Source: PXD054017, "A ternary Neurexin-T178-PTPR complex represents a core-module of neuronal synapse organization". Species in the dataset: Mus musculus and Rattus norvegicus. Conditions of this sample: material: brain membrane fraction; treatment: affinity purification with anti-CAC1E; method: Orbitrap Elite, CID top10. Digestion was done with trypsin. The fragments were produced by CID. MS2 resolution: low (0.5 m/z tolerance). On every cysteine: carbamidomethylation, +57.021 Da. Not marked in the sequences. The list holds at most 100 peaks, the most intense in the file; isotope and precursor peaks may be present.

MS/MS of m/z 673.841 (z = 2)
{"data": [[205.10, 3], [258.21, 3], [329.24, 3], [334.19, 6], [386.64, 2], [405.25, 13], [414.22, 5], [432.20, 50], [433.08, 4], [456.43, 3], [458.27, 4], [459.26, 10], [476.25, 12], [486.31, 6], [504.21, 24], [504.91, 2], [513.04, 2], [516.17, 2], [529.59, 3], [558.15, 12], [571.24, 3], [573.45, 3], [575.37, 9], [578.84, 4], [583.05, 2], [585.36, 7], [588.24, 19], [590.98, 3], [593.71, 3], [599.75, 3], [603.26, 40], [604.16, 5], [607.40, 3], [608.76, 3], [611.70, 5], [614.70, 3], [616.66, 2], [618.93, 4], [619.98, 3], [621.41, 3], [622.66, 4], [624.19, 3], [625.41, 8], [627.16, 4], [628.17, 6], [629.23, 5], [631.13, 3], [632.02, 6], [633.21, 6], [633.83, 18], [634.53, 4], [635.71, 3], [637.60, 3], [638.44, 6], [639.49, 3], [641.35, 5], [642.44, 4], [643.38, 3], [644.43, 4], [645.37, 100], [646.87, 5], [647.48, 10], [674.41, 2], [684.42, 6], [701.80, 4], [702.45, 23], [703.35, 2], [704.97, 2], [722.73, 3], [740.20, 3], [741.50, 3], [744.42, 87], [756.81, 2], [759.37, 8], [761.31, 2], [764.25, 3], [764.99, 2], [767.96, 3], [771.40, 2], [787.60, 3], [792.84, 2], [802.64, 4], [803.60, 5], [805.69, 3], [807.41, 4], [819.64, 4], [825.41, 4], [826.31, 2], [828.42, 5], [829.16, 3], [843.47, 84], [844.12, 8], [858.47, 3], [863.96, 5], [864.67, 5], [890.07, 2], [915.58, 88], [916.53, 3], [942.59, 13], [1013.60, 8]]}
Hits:
* FGEAVVVGRPGSGD (99%)
Modifications: none; Molecular formula: C58H91N17O20; Cleavages seen: 8 of 13; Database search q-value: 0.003; Measured neutral mass: 1345.667 Da; Cleavage: one end was not made by the enzyme; Residues whose order the peaks leave open: F1-G2, P10-D14
Peaks accounted for:
y5: 432.20
y6: 588.24
y7: 645.37
y8: 744.42
y9: 843.47
y10: 942.59
y11: 1013.60
b2: 205.10
b3: 334.19
b4: 405.25
b5: 504.21
b6: 603.26
b7: 702.45
b8: 759.37
b9: 915.58
y5-18: 414.22
b5-18: 486.31
b6-18: 585.36
b7-18: 684.42
b8-18: 741.50
a5: 476.25
a6: 575.37
y5 M+1: 433.08
b6 M+1: 604.16
b7 M+1: 703.35
b9 M+1: 916.53